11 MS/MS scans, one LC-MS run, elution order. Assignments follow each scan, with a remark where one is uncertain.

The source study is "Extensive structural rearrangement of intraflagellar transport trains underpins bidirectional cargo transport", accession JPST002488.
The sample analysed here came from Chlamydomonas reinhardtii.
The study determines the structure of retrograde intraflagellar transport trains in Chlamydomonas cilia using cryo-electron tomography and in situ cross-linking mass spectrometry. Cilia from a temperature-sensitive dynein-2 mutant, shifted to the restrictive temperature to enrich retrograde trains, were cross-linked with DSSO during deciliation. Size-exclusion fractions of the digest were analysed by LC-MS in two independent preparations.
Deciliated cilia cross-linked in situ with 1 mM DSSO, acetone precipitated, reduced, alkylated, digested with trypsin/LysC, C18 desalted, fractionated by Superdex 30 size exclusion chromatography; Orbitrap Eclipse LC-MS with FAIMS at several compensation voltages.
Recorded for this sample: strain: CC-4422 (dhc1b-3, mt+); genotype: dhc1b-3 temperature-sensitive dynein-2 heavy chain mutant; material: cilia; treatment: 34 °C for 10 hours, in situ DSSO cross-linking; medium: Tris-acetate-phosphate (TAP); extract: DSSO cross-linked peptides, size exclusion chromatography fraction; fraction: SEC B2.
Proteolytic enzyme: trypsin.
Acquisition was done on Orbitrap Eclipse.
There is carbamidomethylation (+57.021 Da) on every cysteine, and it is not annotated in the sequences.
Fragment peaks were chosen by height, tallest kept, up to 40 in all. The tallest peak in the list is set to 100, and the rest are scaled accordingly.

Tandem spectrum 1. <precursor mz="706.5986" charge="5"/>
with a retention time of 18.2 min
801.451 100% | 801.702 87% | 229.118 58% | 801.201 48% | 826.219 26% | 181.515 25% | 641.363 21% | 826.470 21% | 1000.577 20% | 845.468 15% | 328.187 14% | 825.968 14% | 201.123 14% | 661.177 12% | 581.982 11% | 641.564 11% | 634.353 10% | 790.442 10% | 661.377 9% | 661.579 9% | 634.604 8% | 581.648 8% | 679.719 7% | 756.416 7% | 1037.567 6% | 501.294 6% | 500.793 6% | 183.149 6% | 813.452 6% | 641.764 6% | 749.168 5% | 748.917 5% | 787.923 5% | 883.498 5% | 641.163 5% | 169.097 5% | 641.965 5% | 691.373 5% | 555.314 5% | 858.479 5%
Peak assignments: 691.373 (y6+), 790.442 (y7+ +V), 1000.577 (y9+ +PI), 500.793 (y9++), 679.719 (y19+++), 756.416 (y21+++ +TE), 845.468 (y24+++ +PAV), 641.163 (y30^5), 229.118 (b2+ +VE), 328.187 (b3+ +V), 201.123 (a2+), 555.314 (int. PLSEK), 501.294 (y9++ isotope)
Interpretation: VEVPLSEKLPAVTEPPRTSTPATKPIVQTSSLR (prob. 0.90)
PTMs: none
Calculated mass: 3527.9563 Da

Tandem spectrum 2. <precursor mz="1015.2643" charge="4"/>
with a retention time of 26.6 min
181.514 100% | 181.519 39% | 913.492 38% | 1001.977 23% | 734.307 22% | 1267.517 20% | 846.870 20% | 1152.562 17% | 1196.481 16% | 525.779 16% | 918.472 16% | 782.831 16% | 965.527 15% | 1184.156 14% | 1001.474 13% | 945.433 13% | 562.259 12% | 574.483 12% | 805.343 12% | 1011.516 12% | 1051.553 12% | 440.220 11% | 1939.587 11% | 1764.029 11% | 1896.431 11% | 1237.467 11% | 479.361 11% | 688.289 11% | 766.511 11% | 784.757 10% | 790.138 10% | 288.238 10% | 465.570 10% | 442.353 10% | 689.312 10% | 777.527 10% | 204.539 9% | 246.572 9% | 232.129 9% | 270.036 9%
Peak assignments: 913.492 (y9+), 525.779 (y10++ +H), 846.870 (b16++), 1001.474 (b19++ +PVL), 1001.977 (b19++ isotope)
Interpretation: TTDAPHGEGPWRGSQDPVLQEGGQPVVLVHPLAMATGPR (prob. 0.60)

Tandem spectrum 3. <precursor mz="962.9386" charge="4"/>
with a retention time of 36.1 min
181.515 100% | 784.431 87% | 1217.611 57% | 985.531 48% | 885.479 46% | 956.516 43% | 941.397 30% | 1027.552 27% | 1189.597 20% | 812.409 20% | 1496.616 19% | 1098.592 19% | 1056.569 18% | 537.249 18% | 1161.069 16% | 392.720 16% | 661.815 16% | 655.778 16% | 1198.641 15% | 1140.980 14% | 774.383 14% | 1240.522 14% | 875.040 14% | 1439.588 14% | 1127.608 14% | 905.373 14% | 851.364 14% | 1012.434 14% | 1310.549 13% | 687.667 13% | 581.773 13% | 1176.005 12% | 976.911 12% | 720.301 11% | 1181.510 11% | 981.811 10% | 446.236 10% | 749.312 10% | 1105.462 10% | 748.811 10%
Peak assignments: 784.431 (y8+), 392.720 (y8++), 885.479 (y9+ +T), 956.516 (y10+ +A), 1027.552 (y11+ +A), 1098.592 (y12+ +A), 1181.510 (b11+), 1310.549 (b12+ +E), 655.778 (b12++), 1439.588 (b13+ +E), 720.301 (b13++), 1496.616 (b14+ +G), 748.811 (b14++), 905.373 (b17++ +PDT), 1176.005 (b24++), 1240.522 (b25++ +E), 812.409 (y18-NH3++), 749.312 (b14++ isotope)
Interpretation: RPPAGAEEEEDEEGPDTAAADAAAEAAEAAATPEGAAALR (prob. 0.90)
PTMs: none
Calculated mass: 3847.7256 Da

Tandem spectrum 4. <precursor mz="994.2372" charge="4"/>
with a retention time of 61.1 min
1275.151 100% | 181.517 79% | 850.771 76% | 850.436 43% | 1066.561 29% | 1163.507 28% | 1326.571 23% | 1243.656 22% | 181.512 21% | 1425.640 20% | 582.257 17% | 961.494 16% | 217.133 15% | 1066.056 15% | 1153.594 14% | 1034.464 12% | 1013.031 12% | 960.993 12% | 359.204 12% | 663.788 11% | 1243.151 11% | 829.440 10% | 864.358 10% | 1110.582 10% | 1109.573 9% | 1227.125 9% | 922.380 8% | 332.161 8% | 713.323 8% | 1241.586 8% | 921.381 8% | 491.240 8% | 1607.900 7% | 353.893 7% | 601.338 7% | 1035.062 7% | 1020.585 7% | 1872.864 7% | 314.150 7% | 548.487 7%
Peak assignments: 960.993 (y16++), 1066.056 (y18++ +PL), 1109.573 (y19++ +S), 1275.151 (y22++ +PFS), 850.436 (y22+++), 864.358 (b8+), 921.381 (b9+ +G), 1034.464 (b10+ +I), 1163.507 (b11+ +E), 1326.571 (b12+ +Y), 1425.640 (b13+ +V), 1243.151 (y22-CH4SO++), 314.150 (int. PFS-H2O), 332.161 (int. PFS), 850.771 (y22+++ isotope), 922.380 (b9+ isotope), 961.494 (y16++ isotope), 1066.561 (y18++ isotope), 1243.656 (y22-CH4SO++ isotope)
Interpretation: ALGM(ox)ESCVGIEYVPFSSPLPLENKVEQYM(ox)NDIIAK (prob. 0.90)
PTMs: oxidation on M4 and oxidation on M29
Calculated mass: 3972.9199 Da

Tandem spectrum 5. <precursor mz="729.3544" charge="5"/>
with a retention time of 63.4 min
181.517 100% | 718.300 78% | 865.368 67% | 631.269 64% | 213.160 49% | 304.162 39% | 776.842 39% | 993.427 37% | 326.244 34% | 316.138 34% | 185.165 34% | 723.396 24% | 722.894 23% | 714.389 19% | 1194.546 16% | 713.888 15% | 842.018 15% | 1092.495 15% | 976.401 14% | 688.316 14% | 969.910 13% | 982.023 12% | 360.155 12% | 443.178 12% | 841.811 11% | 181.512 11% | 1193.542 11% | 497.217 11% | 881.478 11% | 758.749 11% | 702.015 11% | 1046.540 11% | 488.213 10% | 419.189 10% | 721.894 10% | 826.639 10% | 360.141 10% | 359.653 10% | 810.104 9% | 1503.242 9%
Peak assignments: 304.162 (y2+ +ER), 419.189 (y3+ +D), 631.269 (y5+ +PD), 316.138 (y5++), 718.300 (y6+ +S), 359.653 (y6++), 865.368 (y7+ +F), 993.427 (y8+ +Q), 497.217 (y8++), 1092.495 (y9+ +V), 1193.542 (y10+ +T), 776.842 (y13++ +PMM), 969.910 (y17++), 213.160 (b2+ +IV), 326.244 (b3+ +L), 722.894 (b14++), 881.478 (b17++ +FLG), 976.401 (y8-NH3+), 488.213 (y8-H2O++), 713.888 (b14-H2O++), 185.165 (a2+), 360.141 (int. PMM), 688.316 (int. PMMTVQ), 714.389 (b14-H2O++ isotope), 723.396 (b14++ isotope), 1194.546 (y10+ isotope)
Interpretation: IVLLFADSGKQANSFLGAEEPMMTVQFSPDDER (prob. 0.90)
PTMs: none
Calculated mass: 3641.7382 Da

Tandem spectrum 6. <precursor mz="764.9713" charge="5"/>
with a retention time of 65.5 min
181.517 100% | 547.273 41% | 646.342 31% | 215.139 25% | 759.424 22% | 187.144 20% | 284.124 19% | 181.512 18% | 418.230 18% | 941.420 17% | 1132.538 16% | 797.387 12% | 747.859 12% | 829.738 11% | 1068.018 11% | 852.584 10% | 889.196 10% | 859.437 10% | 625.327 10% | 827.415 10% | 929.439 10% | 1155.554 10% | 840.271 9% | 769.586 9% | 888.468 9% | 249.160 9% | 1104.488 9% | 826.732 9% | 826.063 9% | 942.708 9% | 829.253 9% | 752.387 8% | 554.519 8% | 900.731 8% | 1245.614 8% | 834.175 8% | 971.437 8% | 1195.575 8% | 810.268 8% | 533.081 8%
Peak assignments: 418.230 (y4+), 547.273 (y5+ +E), 646.342 (y6+ +V), 759.424 (y7+ +L), 888.468 (y8+ +E), 1132.538 (y10+ +DE), 1245.614 (y11+ +I), 1195.575 (y20++), 797.387 (y20+++), 215.139 (b2+ +LT), 827.415 (b8+), 1155.554 (b11+ +EQA), 187.144 (a2+), 284.124 (int. PGE)
Interpretation: LTPGELSEEQAYIQQLQDEM(ox)KQIDEELVEAEAK (prob. 0.90)
PTMs: oxidation on M20
Calculated mass: 3819.8248 Da

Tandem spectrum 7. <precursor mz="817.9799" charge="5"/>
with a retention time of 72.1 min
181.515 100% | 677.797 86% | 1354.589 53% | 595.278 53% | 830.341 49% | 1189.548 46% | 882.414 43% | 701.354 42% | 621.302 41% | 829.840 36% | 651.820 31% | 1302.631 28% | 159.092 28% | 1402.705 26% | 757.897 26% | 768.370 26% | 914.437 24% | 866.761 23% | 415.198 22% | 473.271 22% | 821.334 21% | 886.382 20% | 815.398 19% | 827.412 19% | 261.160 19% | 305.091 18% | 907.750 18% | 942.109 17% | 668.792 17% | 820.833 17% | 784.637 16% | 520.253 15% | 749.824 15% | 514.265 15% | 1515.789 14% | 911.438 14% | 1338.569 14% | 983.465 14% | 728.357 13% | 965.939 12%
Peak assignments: 520.253 (y4+), 621.302 (y5+ +T), 768.370 (y6+ +F), 882.414 (y7+ +N), 983.465 (y8+ +T), 1354.589 (y11+ +PCN), 677.797 (y11++), 749.824 (y13++ +GS), 829.840 (y14++ +C), 886.382 (y15++ +I), 261.160 (b2+ +FL), 1189.548 (b12+), 1302.631 (b13+ +L), 668.792 (y11-H2O++), 820.833 (y14-H2O++), 305.091 (int. CGS), 415.198 (int. LWD), 514.265 (int. VLWD), 159.092 (imm(W)), 821.334 (y14-H2O++ isotope), 830.341 (y14++ isotope)
Interpretation: FLASLGGQDDNALVLWDVASGNAICGSPCNTNFTNCVK (prob. 0.90)
PTMs: only the fixed ones
Calculated mass: 4084.8717 Da

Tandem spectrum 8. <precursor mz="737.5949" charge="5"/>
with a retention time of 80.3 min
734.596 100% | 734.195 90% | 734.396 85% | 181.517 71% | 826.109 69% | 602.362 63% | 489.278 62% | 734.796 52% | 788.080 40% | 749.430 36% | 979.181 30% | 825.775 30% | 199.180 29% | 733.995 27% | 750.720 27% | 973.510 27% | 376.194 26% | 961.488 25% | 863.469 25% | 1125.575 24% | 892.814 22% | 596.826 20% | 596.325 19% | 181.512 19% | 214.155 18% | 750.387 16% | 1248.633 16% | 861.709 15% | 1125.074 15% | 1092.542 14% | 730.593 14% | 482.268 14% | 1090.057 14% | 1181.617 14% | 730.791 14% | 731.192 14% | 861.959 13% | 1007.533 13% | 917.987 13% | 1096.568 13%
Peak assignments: 376.194 (y3+ +NSR), 489.278 (y4+ +I), 602.362 (y5+ +L), 749.430 (y6+ +F), 1092.542 (y9+ +NND), 1248.633 (y11+ +GV), 1125.074 (y21++), 750.387 (y21+++), 1181.617 (y22++ +I), 788.080 (y22+++), 825.775 (y23+++ +I), 863.469 (y24+++ +I), 1096.568 (b9+), 979.181 (b27+++), 596.325 (b10-H2O++), 214.155 (a2+), 733.995 (parent-H2O^5), 734.195 (parent-NH3^5), 596.826 (b10-H2O++ isotope), 734.396 (parent-NH3^5 isotope), 734.596 (parent-NH3^5 2nd isotope), 734.796 (parent-NH3^5 3rd isotope), 750.720 (y21+++ isotope), 826.109 (y23+++ isotope), 1125.575 (y21++ isotope)
Interpretation: QISKLEYFSIIIASAVHDLGHLGVNNDFLINSR (prob. 0.90)
PTMs: none
Calculated mass: 3682.9471 Da

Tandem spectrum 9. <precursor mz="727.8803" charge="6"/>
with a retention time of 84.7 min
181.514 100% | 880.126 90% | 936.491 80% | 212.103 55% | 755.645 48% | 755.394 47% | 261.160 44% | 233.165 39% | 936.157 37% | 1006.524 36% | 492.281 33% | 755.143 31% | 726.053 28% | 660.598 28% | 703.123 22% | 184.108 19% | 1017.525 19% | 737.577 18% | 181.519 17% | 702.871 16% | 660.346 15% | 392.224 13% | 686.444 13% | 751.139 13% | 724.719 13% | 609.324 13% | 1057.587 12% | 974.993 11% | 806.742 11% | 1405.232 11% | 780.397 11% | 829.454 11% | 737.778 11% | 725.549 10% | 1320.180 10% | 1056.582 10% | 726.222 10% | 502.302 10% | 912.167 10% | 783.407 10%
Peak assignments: 492.281 (y4+), 829.454 (y7+ +SHL), 1056.582 (y9+ +NL), 880.126 (y22+++), 936.157 (y24+++ +PA), 1006.524 (y26+++ +PN), 261.160 (b2+ +FL), 502.302 (b5+ +LAG), 1017.525 (b10+), 233.165 (a2+), 936.491 (y24+++ isotope), 1057.587 (y9+ isotope)
Interpretation: FLLAGPTTSELSQPNPAPDWLTDKAWNELLNLSHLPTFK (prob. 0.60)

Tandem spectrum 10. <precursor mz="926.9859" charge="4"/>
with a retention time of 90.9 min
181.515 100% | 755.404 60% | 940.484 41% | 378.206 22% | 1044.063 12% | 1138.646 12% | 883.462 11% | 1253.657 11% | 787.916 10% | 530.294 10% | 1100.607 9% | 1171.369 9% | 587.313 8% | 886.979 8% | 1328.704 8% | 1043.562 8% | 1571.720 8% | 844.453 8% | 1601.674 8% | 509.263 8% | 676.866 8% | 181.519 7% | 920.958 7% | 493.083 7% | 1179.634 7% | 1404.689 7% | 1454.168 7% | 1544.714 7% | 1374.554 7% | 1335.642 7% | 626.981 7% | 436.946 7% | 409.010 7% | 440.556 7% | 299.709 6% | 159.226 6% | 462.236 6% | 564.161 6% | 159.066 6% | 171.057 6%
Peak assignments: 530.294 (y6+), 587.313 (y7+ +G), 755.404 (y9+ +PA), 378.206 (y9++), 883.462 (y11+ +GA), 940.484 (y12+ +G), 1404.689 (y16+), 1138.646 (b10+), 787.916 (b13++ +ICY), 844.453 (b14++ +I), 1179.634 (b21++), 462.236 (y12-NH3++)
Interpretation: ERLVITPLTDICYITLSQALGM(ox)FLGGAPAGPAGTGK (prob. 0.90)
PTMs: oxidation on M22
Calculated mass: 3703.9317 Da

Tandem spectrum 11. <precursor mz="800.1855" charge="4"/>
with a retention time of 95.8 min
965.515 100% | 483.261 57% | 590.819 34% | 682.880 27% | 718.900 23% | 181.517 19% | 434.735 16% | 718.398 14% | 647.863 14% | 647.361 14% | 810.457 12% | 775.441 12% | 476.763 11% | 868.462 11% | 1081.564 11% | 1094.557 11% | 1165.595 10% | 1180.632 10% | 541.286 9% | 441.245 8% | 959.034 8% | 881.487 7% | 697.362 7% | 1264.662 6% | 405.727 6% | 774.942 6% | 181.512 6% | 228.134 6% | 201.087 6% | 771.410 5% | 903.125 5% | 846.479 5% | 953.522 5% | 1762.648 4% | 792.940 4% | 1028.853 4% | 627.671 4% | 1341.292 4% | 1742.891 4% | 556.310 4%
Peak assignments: 771.410 (y7+), 868.462 (y8+ +P), 434.735 (y8++), 965.515 (y9+ +P), 483.261 (y9++), 1094.557 (y10+ +E), 1165.595 (y11+ +A), 1264.662 (y12+ +V), 228.134 (b2+ +VQ), 697.362 (b9+), 881.487 (b11+ +LA), 1081.564 (b13+ +AE), 1180.632 (b14+ +V), 201.087 (int. AE)
Interpretation: VQGGAAGGVLAAEVLAALAAATAVAEPPPNNGLTR (prob. 0.90)
PTMs: none
Calculated mass: 3196.7204 Da